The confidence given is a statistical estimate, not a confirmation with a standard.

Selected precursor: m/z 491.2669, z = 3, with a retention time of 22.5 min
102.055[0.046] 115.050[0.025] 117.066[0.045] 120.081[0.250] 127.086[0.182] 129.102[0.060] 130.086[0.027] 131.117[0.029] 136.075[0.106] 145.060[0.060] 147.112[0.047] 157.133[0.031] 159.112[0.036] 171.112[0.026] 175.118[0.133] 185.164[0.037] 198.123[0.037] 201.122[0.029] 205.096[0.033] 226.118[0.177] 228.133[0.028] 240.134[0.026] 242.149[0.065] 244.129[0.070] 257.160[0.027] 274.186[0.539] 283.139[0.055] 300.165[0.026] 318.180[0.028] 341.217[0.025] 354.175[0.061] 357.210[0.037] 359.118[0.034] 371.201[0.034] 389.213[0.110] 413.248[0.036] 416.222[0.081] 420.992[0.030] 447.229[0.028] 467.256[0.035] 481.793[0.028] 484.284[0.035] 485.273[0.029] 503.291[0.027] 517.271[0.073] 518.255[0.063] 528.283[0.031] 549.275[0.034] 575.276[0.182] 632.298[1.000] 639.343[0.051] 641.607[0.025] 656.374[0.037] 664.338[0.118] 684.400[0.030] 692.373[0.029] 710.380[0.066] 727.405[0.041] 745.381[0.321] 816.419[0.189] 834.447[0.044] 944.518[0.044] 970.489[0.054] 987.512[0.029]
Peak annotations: 175.118 y1 +R | 274.186 y2 +V | 389.213 y3 +D | 518.255 y4 +E | 575.276 y5 +G | 632.298 y6 +G | 745.381 y7 +L | 816.419 y8 +A | 987.512 y9 +K(+43.01) | 145.060 b2 +GS | 244.129 b3 +V | 357.210 b4 +I | 485.273 b5 +Q | 656.374 b6 +K(+43.01) | 727.405 b7 +A | 257.160 y2-NH3 | 371.201 y3-H2O | 970.489 y9-NH3 | 226.118 b3-H2O | 467.256 b5-H2O | 639.343 b6-NH3 | 710.380 b7-NH3 | 117.066 a2 | 115.050 internal GG | 171.112 internal LG | 228.133 internal LGG | 242.149 internal IQ | 300.165 internal QK(+43.01) | 341.217 internal VIQ | 359.118 internal GGED | 413.248 internal IQK(+43.01) | 484.284 internal IQK(+43.01)A | 102.055 immonium E
First choice: GSVIQK(+43.01)ALGGEDVR
Conf.: probable, 90%
Theoretical neutral mass: 1470.7791 Da
Backbone bonds with an ion: 12 of 13
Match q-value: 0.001
Protein match: Alpha-2-HS-glycoprotein (AHSG, P12763)
Location: 232-245
Neutral mass: 1470.779 Da

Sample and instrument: Species of origin: Canis lupus lupus. Recorded for this sample: material: periodontal ligament stem cells. Enzymatic digestion was performed using trypsin. MS used: Q Exactive.